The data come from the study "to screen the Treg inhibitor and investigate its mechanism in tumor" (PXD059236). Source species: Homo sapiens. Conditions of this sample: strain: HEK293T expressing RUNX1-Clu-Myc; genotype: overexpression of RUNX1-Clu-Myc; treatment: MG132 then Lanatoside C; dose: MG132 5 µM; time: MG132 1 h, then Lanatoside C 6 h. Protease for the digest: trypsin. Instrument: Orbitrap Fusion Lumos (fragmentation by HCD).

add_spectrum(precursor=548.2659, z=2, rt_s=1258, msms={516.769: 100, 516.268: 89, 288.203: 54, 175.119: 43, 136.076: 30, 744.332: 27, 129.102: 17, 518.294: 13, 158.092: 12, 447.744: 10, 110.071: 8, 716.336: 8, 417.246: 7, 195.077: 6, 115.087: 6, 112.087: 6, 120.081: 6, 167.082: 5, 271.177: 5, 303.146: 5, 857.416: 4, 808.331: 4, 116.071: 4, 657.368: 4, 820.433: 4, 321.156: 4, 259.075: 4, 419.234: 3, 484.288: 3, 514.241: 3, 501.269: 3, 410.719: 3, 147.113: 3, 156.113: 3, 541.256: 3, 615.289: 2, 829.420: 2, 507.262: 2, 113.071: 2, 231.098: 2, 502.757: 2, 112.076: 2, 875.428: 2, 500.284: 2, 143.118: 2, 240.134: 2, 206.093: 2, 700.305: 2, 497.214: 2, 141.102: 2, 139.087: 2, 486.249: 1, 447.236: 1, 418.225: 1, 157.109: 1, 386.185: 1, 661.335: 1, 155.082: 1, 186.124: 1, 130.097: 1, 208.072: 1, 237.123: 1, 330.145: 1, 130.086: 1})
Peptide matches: {"[-17.0265]-QM[+15.9949]YRTEIR": "99%"}
Mods: cyclisation to pyroglutamate on the N-terminus and oxidation on M2
Chemical formula: C46H74N14O15S
Calculated monoisotopic mass: 1094.5179 Da
Intensity explained: 77%
Backbone bonds with an ion: 5 of 7
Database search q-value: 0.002
Species: Homo sapiens
Neutral mass: 1094.517 Da
Stretches of unproven order: Q1-M2, Y3-R4
Peaks accounted for: 112.087 -> imm(R-NH3); 136.076 -> imm(Y); 157.109 -> y1-H2O; 158.092 -> y1-NH3; 175.119 -> y1; 195.077 -> b2-CH4SO; 259.075 -> b2; 271.177 -> y2-NH3; 288.203 -> y2; 410.719 -> y6-NH3²⁺; 417.246 -> y3; 419.234 -> y6²⁺; 500.284 -> y4-H2O; 501.269 -> y4-NH3; 514.241 -> b4-CH4SO; 516.268 -> parent-CH4SO²⁺; 516.769 -> parent-CH4SO²⁺+i; 518.294 -> y4; 615.289 -> b5-CH4SO; 657.368 -> y5-NH3; 744.332 -> b6-CH4SO; 808.331 -> b6; 820.433 -> y6-NH3; 857.416 -> b7-CH4SO